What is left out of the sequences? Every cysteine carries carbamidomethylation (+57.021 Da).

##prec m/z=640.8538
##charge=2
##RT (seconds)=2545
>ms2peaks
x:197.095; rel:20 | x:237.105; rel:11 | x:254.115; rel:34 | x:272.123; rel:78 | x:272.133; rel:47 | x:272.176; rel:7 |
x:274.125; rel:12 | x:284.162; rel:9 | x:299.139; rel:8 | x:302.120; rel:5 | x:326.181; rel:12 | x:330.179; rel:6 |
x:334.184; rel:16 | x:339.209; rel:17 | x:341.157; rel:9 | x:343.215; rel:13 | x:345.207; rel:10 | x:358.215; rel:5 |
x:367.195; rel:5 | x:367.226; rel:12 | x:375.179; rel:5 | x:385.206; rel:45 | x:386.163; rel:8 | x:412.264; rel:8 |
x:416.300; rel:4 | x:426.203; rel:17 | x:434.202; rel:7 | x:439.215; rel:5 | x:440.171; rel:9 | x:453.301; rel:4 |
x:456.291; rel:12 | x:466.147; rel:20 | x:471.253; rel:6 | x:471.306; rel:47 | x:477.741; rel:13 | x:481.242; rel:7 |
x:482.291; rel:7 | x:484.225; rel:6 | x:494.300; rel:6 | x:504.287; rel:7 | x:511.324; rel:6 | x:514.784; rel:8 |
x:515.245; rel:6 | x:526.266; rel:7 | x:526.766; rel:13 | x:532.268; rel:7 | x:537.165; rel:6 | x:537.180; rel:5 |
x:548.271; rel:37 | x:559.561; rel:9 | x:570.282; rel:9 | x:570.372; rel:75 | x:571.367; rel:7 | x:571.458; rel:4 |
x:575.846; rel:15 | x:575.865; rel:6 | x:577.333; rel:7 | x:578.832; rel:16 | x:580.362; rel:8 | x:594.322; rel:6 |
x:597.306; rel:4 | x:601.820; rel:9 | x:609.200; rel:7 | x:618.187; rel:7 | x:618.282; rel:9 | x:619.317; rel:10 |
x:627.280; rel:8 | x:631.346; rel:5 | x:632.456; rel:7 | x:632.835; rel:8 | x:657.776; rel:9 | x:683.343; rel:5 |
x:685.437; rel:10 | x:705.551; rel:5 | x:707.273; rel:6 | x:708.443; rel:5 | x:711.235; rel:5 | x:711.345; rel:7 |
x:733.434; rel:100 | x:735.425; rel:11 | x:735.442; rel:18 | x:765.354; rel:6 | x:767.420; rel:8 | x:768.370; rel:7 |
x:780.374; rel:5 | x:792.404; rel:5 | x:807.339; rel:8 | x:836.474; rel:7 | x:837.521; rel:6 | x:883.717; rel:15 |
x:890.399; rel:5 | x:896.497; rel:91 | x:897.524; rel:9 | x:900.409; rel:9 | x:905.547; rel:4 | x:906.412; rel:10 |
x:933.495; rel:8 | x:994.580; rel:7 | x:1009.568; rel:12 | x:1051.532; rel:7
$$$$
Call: [Formyl]-VSGLYYVKPAR (highly likely)
Modified residues: formylation on the N-terminus
Monoisotopic mass: 1279.6925 Da
Mass error: +0.4 ppm
Intensity explained: 47%
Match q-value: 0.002
Precursor neutral mass: 1279.693 Da
Residues whose order the peaks leave open: S2-G3, P9-R11
Marked peaks:
197.095: b(2)-H2O
254.115: b(3)-H2O
272.123: b(3)
326.181: y(3)-NH3
343.215: y(3)
367.195: b(4)-H2O
367.226: y(6)²⁺
385.206: b(4)
426.203: int. YYV
471.306: y(4)
548.271: b(5)
570.372: y(5)
577.333: y(10)²⁺
683.343: a(6)
711.345: b(6)
733.434: y(6)
792.404: b(7)-H2O
896.497: y(7)
1009.568: y(8)

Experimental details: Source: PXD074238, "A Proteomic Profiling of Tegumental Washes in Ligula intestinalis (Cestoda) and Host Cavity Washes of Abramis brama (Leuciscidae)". Sample conditions: extract: PBS wash with protease inhibitors. Protease for the digest: trypsin. Instrument = timsTOF Pro.